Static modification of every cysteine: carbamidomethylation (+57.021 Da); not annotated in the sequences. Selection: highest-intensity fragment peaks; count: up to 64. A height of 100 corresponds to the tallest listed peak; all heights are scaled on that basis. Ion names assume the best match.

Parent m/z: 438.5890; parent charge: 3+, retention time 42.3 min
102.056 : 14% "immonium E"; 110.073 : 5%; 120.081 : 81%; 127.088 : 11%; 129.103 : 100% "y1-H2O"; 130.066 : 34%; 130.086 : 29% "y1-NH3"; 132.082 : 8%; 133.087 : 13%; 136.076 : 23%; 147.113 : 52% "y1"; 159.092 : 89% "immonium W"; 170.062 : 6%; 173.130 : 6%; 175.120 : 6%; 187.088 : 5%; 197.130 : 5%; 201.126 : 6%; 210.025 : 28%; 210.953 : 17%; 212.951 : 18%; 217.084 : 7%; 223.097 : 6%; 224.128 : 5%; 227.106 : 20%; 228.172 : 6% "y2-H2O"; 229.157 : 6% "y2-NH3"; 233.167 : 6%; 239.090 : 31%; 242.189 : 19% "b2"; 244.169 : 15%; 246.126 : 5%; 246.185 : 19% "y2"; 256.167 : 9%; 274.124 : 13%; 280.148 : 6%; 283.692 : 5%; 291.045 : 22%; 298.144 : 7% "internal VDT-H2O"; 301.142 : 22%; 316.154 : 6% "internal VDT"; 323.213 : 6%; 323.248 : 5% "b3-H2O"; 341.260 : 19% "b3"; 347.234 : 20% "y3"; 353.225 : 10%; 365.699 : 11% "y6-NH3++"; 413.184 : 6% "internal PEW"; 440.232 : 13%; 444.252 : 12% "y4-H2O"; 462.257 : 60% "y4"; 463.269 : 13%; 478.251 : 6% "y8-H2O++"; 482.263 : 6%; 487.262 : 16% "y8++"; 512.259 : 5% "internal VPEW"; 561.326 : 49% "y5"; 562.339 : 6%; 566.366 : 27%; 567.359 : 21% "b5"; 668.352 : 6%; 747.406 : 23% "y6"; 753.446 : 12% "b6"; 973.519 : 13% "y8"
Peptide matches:
  LKVPEWVDTVK (0.99)
Chemical formula: C62H100N14O17
Precursor mass error: +4.6 ppm
Matched intensity: 54%
Bonds covered: 8 of 10
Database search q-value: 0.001
Protein match: Small ribosomal subunit protein eS19 (Rps19, Q9CZX8)
Species: Mus musculus
Observed mass: 1312.745 Da
Stretches of unproven order: L1-K2, P4-E5

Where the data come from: The biological source of the sample is Mus musculus. Sample details: extract: Ror2 immunoprecipitation; treatment: vehicle; method: nanoLC-MS/MS, Q Exactive, data-dependent HCD. The protease here was trypsin.